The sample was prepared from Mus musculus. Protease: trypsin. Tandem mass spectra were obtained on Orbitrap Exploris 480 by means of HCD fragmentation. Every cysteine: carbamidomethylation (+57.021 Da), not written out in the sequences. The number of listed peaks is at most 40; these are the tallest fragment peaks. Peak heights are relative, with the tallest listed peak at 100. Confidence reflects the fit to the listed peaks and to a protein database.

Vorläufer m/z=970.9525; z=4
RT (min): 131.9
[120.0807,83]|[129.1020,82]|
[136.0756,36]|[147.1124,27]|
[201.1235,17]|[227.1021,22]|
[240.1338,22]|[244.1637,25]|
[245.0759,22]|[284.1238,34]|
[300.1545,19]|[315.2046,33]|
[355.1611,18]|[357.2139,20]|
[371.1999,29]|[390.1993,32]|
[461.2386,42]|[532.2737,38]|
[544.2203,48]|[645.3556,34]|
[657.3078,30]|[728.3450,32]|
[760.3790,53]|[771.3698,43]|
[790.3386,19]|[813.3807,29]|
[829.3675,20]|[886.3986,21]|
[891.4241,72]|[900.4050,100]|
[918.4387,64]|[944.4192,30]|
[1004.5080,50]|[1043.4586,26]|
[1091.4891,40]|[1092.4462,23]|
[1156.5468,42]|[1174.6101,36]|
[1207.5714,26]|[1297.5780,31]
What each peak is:
m/z 147.1124: y1 +K
m/z 390.1993: y3 +NE
m/z 461.2386: y4 +A
m/z 532.2737: y5 +A
m/z 645.3556: y6 +L
m/z 760.3790: y7 +D
m/z 891.4241: y8 +M
m/z 1004.5080: y9 +L
m/z 1174.6101: y11 +GL
m/z 813.3807: b7
m/z 944.4192: b8 +M
m/z 1091.4891: b9 +F
m/z 129.1020: y1-H2O
m/z 227.1021: int(PE)
m/z 245.0759: int(DE)
m/z 284.1238: int(PEG)
m/z 300.1545: int(DLA)
m/z 355.1611: int(PEGA)
m/z 120.0807: immonium F
m/z 136.0756: immonium Y
Top candidate: (+42.01)-MKPAVDEMFPEGAGPYVDLDEAGGSTGLLMDLAANEK [0.85]; else MK(+42.01)PAVDEMFPEGAGPYVDLDEAGGSTGLLMDLAANEK [0.05]
Too few site-determining ions to place the modification firmly.
Calculated monoisotopic mass: 3879.7893 Da | Precursor mass error: -2.2 ppm | Bond coverage: 12 of 36 | From protein: COP9 signalosome complex subunit 9 (Cops9, Q3U898) | Protein positions: 1-37 | Precursor neutral mass: 3879.781 Da | Stretches of unproven order: M1-E7, P10-T26, G27-L28, N35-E36